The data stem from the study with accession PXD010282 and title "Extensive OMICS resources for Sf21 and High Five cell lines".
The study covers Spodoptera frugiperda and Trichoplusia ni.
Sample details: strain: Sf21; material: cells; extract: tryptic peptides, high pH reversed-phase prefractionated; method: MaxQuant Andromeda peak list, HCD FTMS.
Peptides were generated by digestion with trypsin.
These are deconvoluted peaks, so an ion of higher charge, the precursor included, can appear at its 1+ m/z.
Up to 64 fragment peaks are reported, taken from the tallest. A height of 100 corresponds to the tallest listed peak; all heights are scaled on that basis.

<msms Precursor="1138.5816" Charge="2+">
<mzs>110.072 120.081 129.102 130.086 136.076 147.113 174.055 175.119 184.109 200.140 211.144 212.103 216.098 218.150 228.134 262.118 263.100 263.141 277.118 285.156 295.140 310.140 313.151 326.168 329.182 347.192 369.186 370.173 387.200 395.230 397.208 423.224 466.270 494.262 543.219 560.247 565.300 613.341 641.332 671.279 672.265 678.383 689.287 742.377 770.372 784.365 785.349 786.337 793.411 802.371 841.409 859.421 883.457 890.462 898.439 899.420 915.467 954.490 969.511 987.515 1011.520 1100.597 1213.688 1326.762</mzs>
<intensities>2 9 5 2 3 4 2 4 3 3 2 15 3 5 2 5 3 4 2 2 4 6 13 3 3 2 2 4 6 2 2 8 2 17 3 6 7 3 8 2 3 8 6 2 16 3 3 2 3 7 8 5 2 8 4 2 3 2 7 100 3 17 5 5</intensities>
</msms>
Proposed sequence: FNPNTGW(+3.99)ELIIPPDLAFEAK 0.35 / none of these 0.65
Observed mass: 2275.149 Da
Ion assignments: 120.081 -> immonium F, 129.102 -> y(1)-18, 130.086 -> y(1)-17, 147.113 -> y(1), 184.109 -> int(NP-28), 200.140 -> y(2)-18, 211.144 -> int(IP), 212.103 -> int(NP), 216.098 -> int(NT), 218.150 -> y(2), 262.118 -> b(2), 277.118 -> int(FE), 295.140 -> int(PNT-18), 310.140 -> int(PPD), 313.151 -> int(PNT), 329.182 -> y(3)-18, 347.192 -> y(3), 370.173 -> int(PNTG), 397.208 -> int(PDLA), 423.224 -> int(IPPD), 494.262 -> y(4), 560.247 -> int(PNTGW(+3.99)), 565.300 -> y(5), 641.332 -> int(PPDLAF), 678.383 -> y(6), 689.287 -> int(PNTGW(+3.99)E), 793.411 -> y(7), 890.462 -> y(8), 969.511 -> y(9)-18, 987.515 -> y(9), 1100.597 -> y(10), 1213.688 -> y(11), 1326.762 -> y(12)